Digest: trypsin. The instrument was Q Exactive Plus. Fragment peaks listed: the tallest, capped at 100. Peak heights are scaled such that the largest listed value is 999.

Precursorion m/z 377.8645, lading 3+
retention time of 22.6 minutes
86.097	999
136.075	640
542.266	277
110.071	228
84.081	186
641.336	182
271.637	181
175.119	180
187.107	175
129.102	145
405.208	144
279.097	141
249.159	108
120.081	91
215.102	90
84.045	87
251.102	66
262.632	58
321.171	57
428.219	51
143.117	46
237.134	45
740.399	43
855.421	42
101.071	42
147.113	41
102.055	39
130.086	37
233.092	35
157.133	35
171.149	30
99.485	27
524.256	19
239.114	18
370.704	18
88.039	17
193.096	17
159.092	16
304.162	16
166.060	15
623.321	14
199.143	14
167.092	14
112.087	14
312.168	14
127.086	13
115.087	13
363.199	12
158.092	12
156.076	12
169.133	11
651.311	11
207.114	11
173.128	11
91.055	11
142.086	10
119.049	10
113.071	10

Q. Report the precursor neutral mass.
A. Using (m/z − 1.00728) × 3, the mass is 1130.572 Da.

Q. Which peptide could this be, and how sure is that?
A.
1. LYDVVHTER 0.99

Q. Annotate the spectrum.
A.
84.045 imm. E-18
86.097 imm. L/I
88.039 imm. D
102.055 imm. E
110.071 imm. H
112.087 imm. R-17
136.075 imm. Y
158.092 y1-17
171.149 internal VV-28
175.119 y1
187.107 internal DV-28
199.143 internal VV
215.102 internal DV
237.134 internal VH
239.114 internal HT
249.159 a2
251.102 internal YD-28
262.632 y4-18^2+
271.637 y4^2+
279.097 internal YD
304.162 y2
312.168 y5-18^2+
321.171 y5^2+
370.704 y6^2+
405.208 y3
428.219 y7^2+
524.256 y4-18
542.266 y4
623.321 y5-18
641.336 y5
740.399 y6
855.421 y7

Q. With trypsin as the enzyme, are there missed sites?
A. No missed cleavages.

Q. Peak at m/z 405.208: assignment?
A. mz=405.208; ion=y3; description=the last 3 residues (TER), charge 1+